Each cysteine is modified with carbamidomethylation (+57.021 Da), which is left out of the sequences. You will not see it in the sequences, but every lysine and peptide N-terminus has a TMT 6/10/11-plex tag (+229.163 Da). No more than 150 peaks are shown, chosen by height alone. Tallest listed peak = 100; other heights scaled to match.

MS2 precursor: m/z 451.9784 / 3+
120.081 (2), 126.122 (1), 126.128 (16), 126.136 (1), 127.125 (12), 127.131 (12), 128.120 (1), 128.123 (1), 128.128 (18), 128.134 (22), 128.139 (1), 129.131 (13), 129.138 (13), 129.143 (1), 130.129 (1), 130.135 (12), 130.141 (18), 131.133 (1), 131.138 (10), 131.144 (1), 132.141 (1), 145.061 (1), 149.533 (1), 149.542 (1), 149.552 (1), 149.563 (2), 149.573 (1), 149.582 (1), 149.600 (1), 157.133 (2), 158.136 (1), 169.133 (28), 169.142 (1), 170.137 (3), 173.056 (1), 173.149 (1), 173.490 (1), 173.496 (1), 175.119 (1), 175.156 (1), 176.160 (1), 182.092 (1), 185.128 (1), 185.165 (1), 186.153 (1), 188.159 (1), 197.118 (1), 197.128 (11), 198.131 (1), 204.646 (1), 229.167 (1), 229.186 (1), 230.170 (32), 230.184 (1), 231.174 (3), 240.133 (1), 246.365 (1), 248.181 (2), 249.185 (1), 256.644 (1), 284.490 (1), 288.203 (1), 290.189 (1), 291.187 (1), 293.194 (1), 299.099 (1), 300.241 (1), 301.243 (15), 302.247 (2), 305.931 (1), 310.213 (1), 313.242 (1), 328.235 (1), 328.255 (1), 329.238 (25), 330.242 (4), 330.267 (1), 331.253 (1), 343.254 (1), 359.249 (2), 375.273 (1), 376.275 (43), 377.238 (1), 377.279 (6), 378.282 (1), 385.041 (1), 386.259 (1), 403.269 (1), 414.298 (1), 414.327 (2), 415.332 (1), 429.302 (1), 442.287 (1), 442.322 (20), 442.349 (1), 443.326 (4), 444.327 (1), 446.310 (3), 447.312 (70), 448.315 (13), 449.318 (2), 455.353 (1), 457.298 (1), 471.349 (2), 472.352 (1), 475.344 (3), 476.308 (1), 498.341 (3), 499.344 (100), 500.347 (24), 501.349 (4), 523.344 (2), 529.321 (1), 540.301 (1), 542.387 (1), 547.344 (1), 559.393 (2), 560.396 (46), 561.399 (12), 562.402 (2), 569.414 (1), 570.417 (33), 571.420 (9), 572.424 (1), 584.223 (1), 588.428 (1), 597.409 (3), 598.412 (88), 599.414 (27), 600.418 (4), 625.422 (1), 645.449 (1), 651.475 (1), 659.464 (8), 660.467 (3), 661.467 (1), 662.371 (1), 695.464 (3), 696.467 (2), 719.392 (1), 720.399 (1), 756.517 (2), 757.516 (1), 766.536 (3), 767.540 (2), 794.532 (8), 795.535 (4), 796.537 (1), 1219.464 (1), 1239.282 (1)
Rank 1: VLGVPVIAK, 99%
Mods: only the fixed ones
Elemental formula: C59[13C]8H118N12[15N]2O14
Monoisotopic mass: 1352.9161 Da
Bond coverage: 8 of 8
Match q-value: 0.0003
Annotation: y1 at 376.275 | y2 at 447.312 | y3 at 560.396 | y4 at 659.464 | y5 at 756.517 | b1 at 329.238 | b2 at 442.322 | b3 at 499.344 | b4 at 598.412 | b5 at 695.464 | b6 at 794.532 | y1-NH3 at 359.249 | y2-H2O at 429.302 | y3-H2O at 542.387 | a1 at 301.243 | a2 at 414.327 | a3 at 471.349 | a4 at 570.417 | a6 at 766.536 | int. IA-CO at 157.133 | int. VP-CO at 169.133 | int. IA at 185.128 | int. VP at 197.128 | int. PVI at 310.213 | tag ion at 230.170 | reporter at 126.122 | reporter at 126.128 | reporter at 126.136 | reporter at 127.125 | reporter at 127.131 | reporter at 128.123 | reporter at 128.128 | reporter at 128.134 | reporter at 128.139 | reporter at 129.131 | reporter at 129.138 | reporter at 129.143 | reporter at 130.129 | reporter at 130.135 | reporter at 130.141 | reporter at 131.133 | reporter at 131.138 | reporter at 131.144 | reporter 13C at 132.141 | int. IA-CO 13C at 158.136 | int. VP-CO 13C at 170.137 | int. VP 13C at 198.131 | tag ion 13C at 231.174 | a1 13C at 302.247 | b1 13C at 330.242 | y1 13C at 377.279 | y1 13C2 at 378.282 | a2 13C at 415.332 | b2 13C at 443.326 | b2 13C2 at 444.327 | y2 13C at 448.315 | y2 13C2 at 449.318 | a3 13C at 472.352 | b3 13C at 500.347 | b3 13C2 at 501.349 | y3 13C at 561.399 | y3 13C2 at 562.402 | a4 13C at 571.420 | a4 13C2 at 572.424 | b4 13C at 599.414 | b4 13C2 at 600.418 | y4 13C at 660.467 | y4 13C2 at 661.467 | b5 13C at 696.467 | y5 13C at 757.516 | a6 13C at 767.540 | b6 13C at 795.535 | b6 13C2 at 796.537

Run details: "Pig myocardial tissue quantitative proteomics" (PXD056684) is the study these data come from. Source species: Sus scrofa domesticus. Proteolytic enzyme: trypsin. Fragmentation was carried out by HCD, with Orbitrap Fusion as the instrument.